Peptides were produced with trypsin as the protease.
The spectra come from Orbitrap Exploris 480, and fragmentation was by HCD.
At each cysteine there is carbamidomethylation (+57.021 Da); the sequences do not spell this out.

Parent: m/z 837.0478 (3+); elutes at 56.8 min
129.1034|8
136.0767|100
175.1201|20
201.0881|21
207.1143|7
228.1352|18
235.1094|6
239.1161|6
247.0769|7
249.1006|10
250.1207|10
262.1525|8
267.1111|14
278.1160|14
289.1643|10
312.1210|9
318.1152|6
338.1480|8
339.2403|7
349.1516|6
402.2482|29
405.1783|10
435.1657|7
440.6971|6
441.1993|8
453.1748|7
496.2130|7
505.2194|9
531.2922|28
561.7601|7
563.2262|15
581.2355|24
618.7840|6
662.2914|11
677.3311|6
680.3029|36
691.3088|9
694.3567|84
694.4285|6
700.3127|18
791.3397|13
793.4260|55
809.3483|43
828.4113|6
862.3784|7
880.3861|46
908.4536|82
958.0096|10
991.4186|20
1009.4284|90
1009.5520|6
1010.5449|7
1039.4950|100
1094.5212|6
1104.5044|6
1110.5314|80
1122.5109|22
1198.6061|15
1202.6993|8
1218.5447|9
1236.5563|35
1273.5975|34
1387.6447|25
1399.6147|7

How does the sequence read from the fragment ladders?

Precursor: m/z 837.0478; charge: 3+; neutral mass: 2508.122 Da.

y-ion series, C-terminus onward, starting at 19.018 (water plus a proton):
y1 175.1201: +156.1023 = R
y2 289.1643: +114.0442 = N
y3 402.2482: +113.0839 = L/I
y4 531.2922: +129.0440 = E
y5 694.3567: +163.0645 = Y
y6 793.4260: +99.0693 = V
y7 908.4536: +115.0276 = D
y8 1039.4950: +131.0414 = M
y9 1110.5314: +71.0364 = A
y10 1273.5975: +163.0661 = Y
y11 1387.6447: +114.0472 = N
Step from the last y ion to MH+: 1121.48 = a gap that this step does not resolve

Here is the b series, read from the N-terminus and starting from a proton (1.007):
b2 267.1111: +266.1038 = tentatively E + H, order unknown
b3 338.1480: +71.0369 = A
b4 453.1748: +115.0268 = D
b5 581.2355: +128.0607 = Q
b6 680.3029: +99.0674 = V
b7 809.3483: +129.0454 = E
b8 880.3861: +71.0378 = A
b9 1009.4284: +129.0423 = E
b10 1122.5109: +113.0825 = L/I
b11 1236.5563: +114.0454 = N
b12 1399.6147: +163.0584 = Y

Partial sequence: <266.1038>ADQVEAELNYAMDVYELNR. Any L could be I.

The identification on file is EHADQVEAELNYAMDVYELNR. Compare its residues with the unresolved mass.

266.1038: EH, 266.102 by calculation
Its calculated mass is 2508.123 Da, and the precursor gives 2508.122.

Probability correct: 0.99
Assigned peaks:
m/z 136.08: imm(Y)
m/z 1039.50: y8
m/z 1009.43: b9
m/z 694.36: y5
m/z 908.45: y7
m/z 1110.53: y9
m/z 793.43: y6
m/z 880.39: b8
m/z 809.35: b7
m/z 680.30: b6
m/z 1236.56: b11
m/z 1273.60: y10
m/z 402.25: y3
m/z 531.29: y4
m/z 1387.64: y11
m/z 581.24: b5
m/z 1122.51: b10
m/z 201.09: int(EA)
m/z 175.12: y1
m/z 991.42: b9-H2O
m/z 700.31: b12 2+
m/z 228.14: int(QV)
m/z 563.23: b5-H2O
m/z 278.12: int(NY)
m/z 267.11: b2
m/z 791.34: b7-H2O
m/z 662.29: b6-H2O
m/z 249.10: b2-H2O
m/z 250.12: int(NY-CO)
m/z 405.18: b7 2+
m/z 289.16: y2
m/z 505.22: b9 2+
m/z 691.31: b12-H2O 2+
m/z 1218.54: b11-H2O
m/z 338.15: b3
m/z 453.17: b4
m/z 207.11: int(YA-CO)
m/z 496.21: b9-H2O 2+
m/z 862.38: b8-H2O
m/z 435.17: b4-H2O
m/z 1399.61: b12
m/z 561.76: b10 2+
m/z 247.08: int(MD)
m/z 1094.52: a10
m/z 1104.50: b10-H2O
m/z 349.15: int(NYA)
m/z 618.78: b11 2+
m/z 677.33: y5-NH3
m/z 440.70: b8 2+
m/z 235.11: int(YA)
m/z 239.12: a2
m/z 318.12: int(AMD)